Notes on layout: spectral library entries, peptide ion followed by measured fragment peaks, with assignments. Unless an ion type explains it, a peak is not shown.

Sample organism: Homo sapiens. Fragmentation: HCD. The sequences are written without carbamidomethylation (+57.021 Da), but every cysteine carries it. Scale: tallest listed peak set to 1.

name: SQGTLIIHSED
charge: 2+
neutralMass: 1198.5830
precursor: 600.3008
peak_list:
  198.088: 0.03  # b2-H2O
  199.072: 0.09  # b2-NH3
  216.098: 0.70  # b2
  217.082: 0.04  # internal SE
  217.099: 0.05  # b2 13C
  251.151: 0.03  # internal IH
  273.119: 0.11  # b3
  350.121: 0.04  # y3
  356.157: 0.05  # b4-H2O
  374.167: 0.08  # b4
  469.170: 0.03  # y4-H2O
  469.242: 0.09  # b5-H2O
  487.180: 0.26  # y4
  487.250: 0.05  # b5
  524.777: 0.04  # b10-H2O²⁺
  533.780: 0.07  # b10²⁺
  547.779: 0.04  # y10-H2O²⁺
  556.785: 0.05  # y10²⁺
  591.295: 0.24  # parent-H2O²⁺
  713.344: 0.24  # y6
  826.432: 0.22  # y7
  833.459: 0.03  # b8-NH3
  850.476: 0.03  # b8
  927.480: 0.12  # y8
  966.488: 0.11  # y9-H2O
  984.501: 1.00  # y9
  1095.537: 0.03  # y10-NH3
Conf.: 99%

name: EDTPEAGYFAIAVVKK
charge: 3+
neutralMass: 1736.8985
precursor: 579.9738
peak_list:
  120.081: 0.79  # F immonium
  129.102: 1.00  # y1-H2O
  130.086: 0.07  # y1-NH3
  136.076: 0.68  # Y immonium
  147.113: 0.16  # y1
  157.134: 0.06  # internal AI-CO
  171.113: 0.10  # internal AV
  185.129: 0.06  # internal AI
  199.108: 0.28  # internal TP
  217.082: 0.15  # a2
  227.067: 0.25  # b2-H2O
  227.102: 0.32  # internal PE
  228.171: 0.18  # internal VK
  245.077: 0.22  # b2
  275.208: 0.28  # y2
  284.196: 0.06  # internal IAV
  298.140: 0.19  # internal PEA
  328.114: 0.08  # b3-H2O
  355.161: 0.07  # internal PEAG
  355.232: 0.09  # internal AIAV
  374.277: 0.15  # y3
  473.344: 0.12  # y4
  518.227: 0.11  # internal PEAGY
  544.382: 0.38  # y5
  657.466: 0.22  # y6
  665.292: 0.09  # internal PEAGYF
  696.894: 0.14  # y13²⁺
  728.504: 0.22  # y7
  875.571: 0.19  # y8
  1095.656: 0.09  # y10
  1166.691: 0.12  # y11
  1295.731: 0.06  # y12
Conf.: 99%

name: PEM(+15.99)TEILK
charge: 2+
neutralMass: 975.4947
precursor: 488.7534
peak_list:
  129.102: 0.75  # y1-H2O
  130.086: 0.60  # y1-NH3
  147.113: 0.91  # y1
  199.107: 1.00  # a2
  227.102: 0.74  # b2
  242.185: 0.09  # y2-H2O
  249.090: 0.16  # internal M(+15.99)T
  260.196: 0.44  # y2
  310.141: 0.13  # b3-CH4SO
  344.180: 0.12  # internal TEI
  373.280: 0.25  # y3
  374.137: 0.43  # b3
  378.134: 0.12  # internal EM(+15.99)T
  456.755: 0.65  # parent-CH4SO²⁺
  457.176: 0.12  # b4-H2O
  491.217: 0.14  # internal M(+15.99)TEI
  502.324: 0.12  # y4
  586.218: 0.18  # b5-H2O
  603.369: 0.29  # y5
  604.227: 0.59  # b5
  653.309: 0.17  # b6-CH4SO
  686.407: 0.85  # y6-CH4SO
  699.300: 0.15  # b6-H2O
  717.312: 0.30  # b6
  750.405: 0.43  # y6
  815.450: 0.54  # y7-CH4SO
  879.449: 0.41  # y7
Conf.: 99%

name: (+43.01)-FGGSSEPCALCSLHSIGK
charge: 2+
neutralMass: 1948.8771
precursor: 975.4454
peak_list:
  191.081: 0.05  # b1
  204.134: 0.21  # y2
  258.089: 0.04  # internal PC
  305.126: 0.21  # b3
  329.127: 0.06  # internal PCA
  374.146: 0.04  # b4-H2O
  392.156: 0.19  # b4
  404.250: 0.15  # y4
  461.174: 0.05  # b5-H2O
  541.311: 0.20  # y5
  671.834: 0.43  # y12²⁺
  727.852: 0.04  # y13-NH3²⁺
  741.425: 0.13  # y7
  880.414: 0.11  # y17²⁺
  901.463: 0.25  # y8
  1014.541: 0.18  # y9
  1085.569: 0.15  # y10
  1245.613: 0.05  # y11
  1246.606: 0.05  # y11 13C
  1324.636: 0.05  # y12-H2O
  1342.663: 1.00  # y12
  1471.727: 0.05  # y13
  1558.739: 0.05  # y14
Conf.: 99%